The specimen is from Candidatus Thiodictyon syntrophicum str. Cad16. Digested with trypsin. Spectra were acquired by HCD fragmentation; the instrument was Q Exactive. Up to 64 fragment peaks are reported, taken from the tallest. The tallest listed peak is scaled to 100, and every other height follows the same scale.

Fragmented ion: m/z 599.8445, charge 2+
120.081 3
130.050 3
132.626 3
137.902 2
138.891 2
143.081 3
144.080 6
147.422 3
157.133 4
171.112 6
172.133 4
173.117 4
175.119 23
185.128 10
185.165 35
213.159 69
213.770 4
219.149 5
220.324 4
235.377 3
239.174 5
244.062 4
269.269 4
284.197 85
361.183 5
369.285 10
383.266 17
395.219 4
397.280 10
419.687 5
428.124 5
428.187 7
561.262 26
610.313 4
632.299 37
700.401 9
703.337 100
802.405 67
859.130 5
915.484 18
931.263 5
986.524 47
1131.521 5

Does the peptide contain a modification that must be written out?
No modifications to list.

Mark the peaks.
{"y7": 703.337, "b3": 284.197, "b2": 213.159, "y8": 802.405, "y10": 986.524, "y6": 632.299, "a2": 185.165, "y5": 561.262, "y1": 175.119, "y9": 915.484, "a4": 369.285, "int(LA)": 185.128, "b4": 397.280, "int(VA)": 171.112, "y3": 361.183, "int(LA-CO)": 157.133, "int(AA)": 143.081}

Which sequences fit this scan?
  VLALVAAAEADR 99%

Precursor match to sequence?
Using the theoretical m/z of 599.8431, one obtains an error of +2.3 ppm.

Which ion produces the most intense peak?
That peak, m/z 703.337, is y7: the last 7 residues (AAAEADR), charge 1+.